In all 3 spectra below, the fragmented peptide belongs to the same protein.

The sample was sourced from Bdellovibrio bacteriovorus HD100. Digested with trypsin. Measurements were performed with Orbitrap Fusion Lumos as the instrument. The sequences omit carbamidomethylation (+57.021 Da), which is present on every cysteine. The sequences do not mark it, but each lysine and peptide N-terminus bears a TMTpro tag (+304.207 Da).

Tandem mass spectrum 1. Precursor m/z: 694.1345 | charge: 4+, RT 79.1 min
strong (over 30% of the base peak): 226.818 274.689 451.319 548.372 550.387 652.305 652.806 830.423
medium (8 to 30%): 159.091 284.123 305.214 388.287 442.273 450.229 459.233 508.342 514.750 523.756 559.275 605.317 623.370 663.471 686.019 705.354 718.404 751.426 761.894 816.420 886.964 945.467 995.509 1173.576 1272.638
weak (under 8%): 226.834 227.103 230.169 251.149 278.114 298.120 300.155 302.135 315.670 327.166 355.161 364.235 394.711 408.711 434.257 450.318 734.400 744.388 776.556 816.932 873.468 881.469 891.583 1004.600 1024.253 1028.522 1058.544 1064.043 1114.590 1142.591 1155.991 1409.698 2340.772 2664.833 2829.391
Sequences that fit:
- EYFSNIDVHIHLPEGAVPK [almost certain]
Assignments: 451.319: y1, 548.372: y2, 274.689: y2++, 434.257: b1, 744.388: b3, 945.467: b5, 1058.544: b6, 1173.576: b7, 1272.638: b8, 1409.698: b9, 705.354: b9++, 761.894: b10++, 830.423: b11++, 886.964: b12++, 1028.522: b15++, 686.019: b15+++, 1064.043: b16++, 284.123: internal PEG, 355.161: internal PEGA, 364.235: internal IHL, 305.214: intact tag
Likely co-fragmented peptide: NGELYNFWQDGK (3+, m/z 693.70): 508.342: y2, 605.317: b3, 623.370: y3, 718.404: b4, 751.426: y4, 881.469: b5, 995.509: b6

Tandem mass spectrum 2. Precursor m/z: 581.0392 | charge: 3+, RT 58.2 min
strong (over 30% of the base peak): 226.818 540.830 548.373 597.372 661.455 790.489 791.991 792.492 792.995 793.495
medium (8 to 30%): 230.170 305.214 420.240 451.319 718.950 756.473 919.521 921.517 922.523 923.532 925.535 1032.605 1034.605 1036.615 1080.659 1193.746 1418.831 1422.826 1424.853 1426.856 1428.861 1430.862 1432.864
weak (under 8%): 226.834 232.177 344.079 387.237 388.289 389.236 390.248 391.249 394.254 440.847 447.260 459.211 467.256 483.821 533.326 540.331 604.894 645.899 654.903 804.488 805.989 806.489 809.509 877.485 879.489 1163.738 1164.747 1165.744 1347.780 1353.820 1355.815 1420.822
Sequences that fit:
- DLKDIPK [highly likely]
Assignments: 451.319: y1, 548.373: y2, 661.455: y3, 604.894: y5++, 420.240: b1, 533.326: b2, 1080.659: b4, 540.830: b4++, 1193.746: b5, 597.372: b5++, 645.899: b6++, 1165.744: a5, 305.214: intact tag

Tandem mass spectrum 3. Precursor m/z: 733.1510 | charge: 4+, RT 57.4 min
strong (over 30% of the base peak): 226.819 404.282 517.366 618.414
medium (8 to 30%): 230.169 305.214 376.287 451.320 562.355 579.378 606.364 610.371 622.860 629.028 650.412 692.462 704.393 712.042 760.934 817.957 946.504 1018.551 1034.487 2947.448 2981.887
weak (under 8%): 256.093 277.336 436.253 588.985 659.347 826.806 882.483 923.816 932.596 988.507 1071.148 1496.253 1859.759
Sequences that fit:
- SQKEYYLNEQM[Oxidation]QAIQK [almost certain]
Assignments: 451.320: y1, 579.378: y2, 692.462: y3, 622.860: b5++, 704.393: b6++, 760.934: b7++, 817.957: b8++, 882.483: b9++, 946.504: b10++, 562.355: y2-NH3, 305.214: intact tag

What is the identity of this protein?
Lon protease (lon, Q6MH16).

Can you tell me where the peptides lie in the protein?
SQKEYYLNEQMQAIQK (222-237), EYFSNIDVHIHLPEGAVPK (686-704), DLKDIPK (772-778).

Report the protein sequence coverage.
covered=42; length=831 residues; coverage=5%